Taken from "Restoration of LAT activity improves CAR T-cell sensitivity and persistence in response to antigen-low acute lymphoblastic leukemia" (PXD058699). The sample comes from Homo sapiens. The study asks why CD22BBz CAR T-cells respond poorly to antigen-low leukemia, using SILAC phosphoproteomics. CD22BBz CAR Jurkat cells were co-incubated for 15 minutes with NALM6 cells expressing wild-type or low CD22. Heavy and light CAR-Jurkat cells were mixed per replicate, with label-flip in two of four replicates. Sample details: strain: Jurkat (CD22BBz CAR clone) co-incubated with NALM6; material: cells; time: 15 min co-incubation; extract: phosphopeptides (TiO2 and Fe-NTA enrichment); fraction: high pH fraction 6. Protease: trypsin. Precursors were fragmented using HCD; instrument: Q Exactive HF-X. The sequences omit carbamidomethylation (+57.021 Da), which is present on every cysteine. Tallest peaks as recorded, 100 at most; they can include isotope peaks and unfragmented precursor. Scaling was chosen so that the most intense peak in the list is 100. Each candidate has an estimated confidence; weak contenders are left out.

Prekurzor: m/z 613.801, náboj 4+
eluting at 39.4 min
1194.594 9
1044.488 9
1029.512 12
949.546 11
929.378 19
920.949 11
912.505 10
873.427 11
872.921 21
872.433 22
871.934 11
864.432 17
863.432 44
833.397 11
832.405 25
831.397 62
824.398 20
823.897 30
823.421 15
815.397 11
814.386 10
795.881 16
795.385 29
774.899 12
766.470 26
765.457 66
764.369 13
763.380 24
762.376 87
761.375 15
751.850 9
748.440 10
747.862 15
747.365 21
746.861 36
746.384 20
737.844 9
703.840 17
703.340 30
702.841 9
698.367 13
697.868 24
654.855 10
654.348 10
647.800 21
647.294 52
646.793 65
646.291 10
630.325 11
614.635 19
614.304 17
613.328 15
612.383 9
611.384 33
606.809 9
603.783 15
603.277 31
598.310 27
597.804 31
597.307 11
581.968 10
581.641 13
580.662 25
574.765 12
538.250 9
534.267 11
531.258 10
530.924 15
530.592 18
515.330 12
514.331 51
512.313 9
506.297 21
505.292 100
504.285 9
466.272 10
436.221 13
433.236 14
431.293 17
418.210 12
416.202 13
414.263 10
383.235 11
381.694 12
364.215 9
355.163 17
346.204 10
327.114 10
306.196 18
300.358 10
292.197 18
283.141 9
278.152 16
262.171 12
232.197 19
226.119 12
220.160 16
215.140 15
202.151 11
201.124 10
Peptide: VK(+4.03)AQT(+79.97)PPGPSLSGSK(+4.03)S(+79.97)PCPQEK(+4.03) - 99%
Mods: a SILAC label on K2, phosphorylation on T5, a SILAC label on K15, phosphorylation on S16 and a SILAC label on K22; Molecular formula: C97H152[2H]12N28O39P2S; Bonds covered: 14 of 21; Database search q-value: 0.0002; Source protein: Serine/arginine repetitive matrix protein 2 (SRRM2, Q9UQ35); Position in protein: 999-1020; Taxon: Homo sapiens; Observed mass: 2451.175 Da; Stretches of unproven order: V1-K2, A3-Q4, S14-K15, P17-C18, P19-K22
Annotated peaks: y4 = 505.292, y6 = 762.376, y6^2+ = 381.694, y7 = 929.378, y9^2+ = 574.765, y10^2+ = 603.277, y11^2+ = 646.793, y12^2+ = 703.340, y13^2+ = 746.861, y14^2+ = 795.385, y14^3+ = 530.592, y15^2+ = 823.897, y16^2+ = 872.433, y17^2+ = 920.949, b2 = 232.197, b4 = 431.293, b8 = 863.432, y2-H2O = 262.171, y7-H3PO4 = 831.397, y7-H3PO4^2+ = 416.202, y8-NH3 = 1044.488, y11-H3PO4 = 1194.594, y11-H3PO4^2+ = 597.804, y12-H3PO4^2+ = 654.348, y13-H3PO4^2+ = 697.868, y13-H2O^2+ = 737.844, y14-H3PO4^2+ = 746.384, y15-H3PO4^2+ = 774.899, y16-H3PO4^2+ = 823.421, b4-NH3 = 414.263, b5-H3PO4 = 514.331, b6-H3PO4 = 611.384, b6-H3PO4^2+ = 306.196, b8-H3PO4 = 765.457, b8-H3PO4^2+ = 383.235, b10-H3PO4 = 949.546, b10-H2O = 1029.512, internal SL = 201.124, internal SK(+4.03)-H2O = 202.151, internal SK(+4.03) = 220.160, internal PQ = 226.119, internal PQE = 355.163, internal SGSK(+4.03) = 364.215, internal PPGPS = 436.221, y4 isotope = 506.297, b5-H3PO4 isotope = 515.330, y14^3+ isotope = 530.924, y14^3+ 2nd isotope = 531.258, y11-H3PO4^2+ isotope = 598.310, y10^2+ isotope = 603.783, b6-H3PO4 isotope = 612.383, y11^2+ isotope = 647.294, y11^2+ 2nd isotope = 647.800, y12-H3PO4^2+ isotope = 654.855, y13-H3PO4^2+ isotope = 698.367, y12^2+ isotope = 703.840, y13^2+ isotope = 747.365, y13^2+ 2nd isotope = 747.862, y6 isotope = 763.380, y14^2+ isotope = 795.881, y15^2+ isotope = 824.398, y7-H3PO4 isotope = 832.405, b8 isotope = 864.432